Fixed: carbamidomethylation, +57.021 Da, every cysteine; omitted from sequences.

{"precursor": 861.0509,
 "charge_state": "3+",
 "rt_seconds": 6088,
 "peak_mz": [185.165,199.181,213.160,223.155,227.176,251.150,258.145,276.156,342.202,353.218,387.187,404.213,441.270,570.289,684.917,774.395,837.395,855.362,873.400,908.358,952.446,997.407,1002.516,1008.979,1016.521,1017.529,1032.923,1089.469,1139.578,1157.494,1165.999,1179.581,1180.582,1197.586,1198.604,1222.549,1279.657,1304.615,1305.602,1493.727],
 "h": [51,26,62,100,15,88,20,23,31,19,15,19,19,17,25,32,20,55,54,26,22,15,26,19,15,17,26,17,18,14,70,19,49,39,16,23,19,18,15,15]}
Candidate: HIDCAYFYEN(+0.98)QHEVGEAIQEK
Confidence: about even, 55%
Other contenders: HIDCAYFYENQ(+0.98)HEVGEAIQEK (less likely, 35%)
The doubt is over which residue is modified.
Source protein: Aldo-keto reductase family 1 member B15 (AKR1B15, C9JRZ8)
Organism: Homo sapiens
Precursor neutral mass: 2580.131 Da
Assigned peaks (top candidate): 223.155 [a2], 251.150 [b2], 1165.999 [y19 2+], 855.362 [precursor-NH3 3+], 774.395 [y7], 1032.923 [b17 2+], 1002.516 [y9], 1222.549 [y20 2+], 276.156 [y2], 258.145 [y2-H2O], 404.213 [y3], 1139.578 [y10], 1089.469 [b18 2+], 570.289 [y10 2+], 997.407 [b16 2+], 387.187 [y3-NH3], 1157.494 [y19-NH3 2+]

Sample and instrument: The specimen is from Homo sapiens. Sample details: material: glioblastoma cell line cells. Frag. method: HCD.